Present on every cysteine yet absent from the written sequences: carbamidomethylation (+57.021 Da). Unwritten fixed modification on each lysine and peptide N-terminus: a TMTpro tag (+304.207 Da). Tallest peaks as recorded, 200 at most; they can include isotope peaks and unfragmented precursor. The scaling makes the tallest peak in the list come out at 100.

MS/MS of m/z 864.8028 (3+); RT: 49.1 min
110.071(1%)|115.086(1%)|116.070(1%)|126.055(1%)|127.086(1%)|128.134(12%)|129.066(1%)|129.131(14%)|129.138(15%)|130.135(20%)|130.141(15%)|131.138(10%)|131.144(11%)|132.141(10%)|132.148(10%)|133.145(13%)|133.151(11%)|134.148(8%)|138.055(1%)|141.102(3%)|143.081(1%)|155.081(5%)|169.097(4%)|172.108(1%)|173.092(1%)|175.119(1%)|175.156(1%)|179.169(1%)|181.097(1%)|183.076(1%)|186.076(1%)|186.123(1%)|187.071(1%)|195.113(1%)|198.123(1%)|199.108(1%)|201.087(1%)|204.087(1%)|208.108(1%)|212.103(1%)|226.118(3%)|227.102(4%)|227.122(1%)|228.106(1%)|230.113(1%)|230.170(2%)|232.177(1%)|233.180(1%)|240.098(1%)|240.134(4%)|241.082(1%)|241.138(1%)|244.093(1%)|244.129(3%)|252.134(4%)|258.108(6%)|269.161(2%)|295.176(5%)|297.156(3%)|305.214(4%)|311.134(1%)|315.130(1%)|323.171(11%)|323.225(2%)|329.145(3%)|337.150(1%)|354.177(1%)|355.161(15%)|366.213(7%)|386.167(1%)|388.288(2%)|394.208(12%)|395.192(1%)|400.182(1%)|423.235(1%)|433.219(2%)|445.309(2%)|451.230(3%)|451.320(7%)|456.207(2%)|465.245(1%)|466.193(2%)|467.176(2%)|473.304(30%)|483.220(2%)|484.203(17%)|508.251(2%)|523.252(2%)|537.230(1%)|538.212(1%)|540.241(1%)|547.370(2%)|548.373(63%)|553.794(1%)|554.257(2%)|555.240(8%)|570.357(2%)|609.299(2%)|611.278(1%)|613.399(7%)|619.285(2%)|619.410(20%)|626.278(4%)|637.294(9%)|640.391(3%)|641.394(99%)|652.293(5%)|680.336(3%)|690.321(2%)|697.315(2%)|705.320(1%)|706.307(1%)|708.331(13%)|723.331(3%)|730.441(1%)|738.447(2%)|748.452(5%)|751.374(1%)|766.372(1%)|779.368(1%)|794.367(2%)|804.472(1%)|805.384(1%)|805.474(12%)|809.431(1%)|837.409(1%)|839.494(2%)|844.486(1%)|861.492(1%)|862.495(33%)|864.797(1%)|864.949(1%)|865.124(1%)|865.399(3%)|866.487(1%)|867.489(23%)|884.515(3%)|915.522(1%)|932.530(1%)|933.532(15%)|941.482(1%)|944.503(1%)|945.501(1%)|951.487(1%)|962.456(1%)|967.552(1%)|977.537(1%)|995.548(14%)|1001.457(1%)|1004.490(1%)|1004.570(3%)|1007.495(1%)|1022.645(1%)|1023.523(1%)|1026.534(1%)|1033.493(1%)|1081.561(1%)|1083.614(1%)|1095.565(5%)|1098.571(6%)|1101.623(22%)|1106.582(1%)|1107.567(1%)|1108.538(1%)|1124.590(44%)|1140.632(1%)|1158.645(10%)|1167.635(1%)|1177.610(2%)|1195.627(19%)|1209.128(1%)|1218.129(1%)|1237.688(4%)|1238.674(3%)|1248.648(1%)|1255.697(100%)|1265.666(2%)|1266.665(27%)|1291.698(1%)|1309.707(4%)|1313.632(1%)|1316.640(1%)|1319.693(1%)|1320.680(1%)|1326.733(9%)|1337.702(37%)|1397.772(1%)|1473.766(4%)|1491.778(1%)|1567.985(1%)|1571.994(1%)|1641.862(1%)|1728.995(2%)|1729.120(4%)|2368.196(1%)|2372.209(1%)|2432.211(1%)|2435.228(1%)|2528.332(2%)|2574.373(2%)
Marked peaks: [(451.320, "y1"), (548.373, "y2"), (619.410, "y3"), (748.452, "y4"), (805.474, "y5"), (862.495, "y6"), (933.532, "y7"), (1004.570, "y8"), (1101.623, "y9"), (1158.645, "y10"), (1255.697, "y11"), (1326.733, "y12"), (1397.772, "y13"), (473.304, "b2"), (570.357, "b3"), (641.394, "b4"), (738.447, "b5"), (867.489, "b6"), (995.548, "b7"), (1124.590, "b8"), (1195.627, "b9"), (1266.665, "b10"), (1337.702, "b11"), (1491.778, "b13"), (730.441, "y4-H2O"), (366.213, "y4-NH3(2+)"), (844.486, "y6-H2O"), (423.235, "y6-NH3(2+)"), (915.522, "y7-H2O"), (1083.614, "y9-H2O"), (1140.632, "y10-H2O"), (1237.688, "y11-H2O"), (1238.674, "y11-NH3"), (1309.707, "y12-NH3"), (977.537, "b7-H2O"), (1106.582, "b8-H2O"), (1107.567, "b8-NH3"), (1177.610, "b9-H2O"), (1248.648, "b10-H2O"), (1319.693, "b11-H2O"), (1320.680, "b11-NH3"), (1473.766, "b13-H2O"), (1641.862, "b15-H2O"), (445.309, "a2"), (613.399, "a4"), (839.494, "a6"), (967.552, "a7"), (1167.635, "a9"), (864.797, "precursor(3+)"), (115.086, "AA-CO internal"), (127.086, "PG-CO internal"), (129.066, "AG internal"), (141.102, "AP-CO internal"), (143.081, "AA internal"), (155.081, "PG internal"), (169.097, "AP internal"), (173.092, "EA-CO internal"), (183.076, "EA-H2O internal"), (187.071, "GE internal"), (199.108, "PE-CO internal"), (201.087, "EA internal"), (226.118, "APG internal"), (227.102, "PE internal"), (230.113, "EQ-CO internal"), (240.098, "EQ-H2O internal"), (240.134, "APA internal"), (244.093, "GGE internal"), (252.134, "PGP internal"), (258.108, "EQ internal"), (297.156, "AAPG internal"), (311.134, "QEA-H2O internal"), (315.130, "AGGE internal"), (323.171, "APGP internal"), (329.145, "QEA internal"), (337.150, "PEQ-H2O internal"), (354.177, "PAAGG internal"), (355.161, "PEQ internal"), (394.208, "PGPAA internal"), (395.192, "PAPE internal"), (400.182, "QEAA internal"), (451.230, "PGPAAG internal"), (483.220, "PAAGGE internal"), (484.203, "PEQE internal"), (523.252, "PAPEQ internal"), (555.240, "PEQEA internal"), (626.278, "PEQEAA internal"), (652.293, "PAPEQE internal"), (305.214, "cleaved tag"), (128.134, "reporter ion"), (129.131, "reporter ion"), (129.138, "reporter ion"), (130.135, "reporter ion"), (130.141, "reporter ion"), (131.138, "reporter ion"), (131.144, "reporter ion"), (132.141, "reporter ion"), (132.148, "reporter ion"), (133.145, "reporter ion"), (133.151, "reporter ion"), (134.148, "reporter ion"), (227.122, "APG internal M+1"), (228.106, "PE internal M+1"), (241.138, "APA internal M+1"), (865.124, "precursor(3+) M+1")]
Peptide: PAPAPEQEAAAPGPAAGGEAPK
Estimated confidence: confident
Mods: only the fixed ones; Elemental formula: C102[13C]14H184N26[15N]4O36; Calculated mass: 2591.3841 Da; Precursor error: +1.0 ppm; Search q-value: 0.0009; Protein: Brain acid soluble protein 1 (Basp1, Q05175); Organism: Rattus norvegicus; Neutral mass: 2591.387 Da; Cleavage: one end was not made by the enzyme

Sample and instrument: Organism of origin: Rattus norvegicus. Experimental condition: material: hippocampus; time: aged (70 weeks old at start); tmt mix: ethanol gavage and water gavage rats; fraction: 15. The digestion used trypsin. For these measurements the instrument was Q Exactive HF.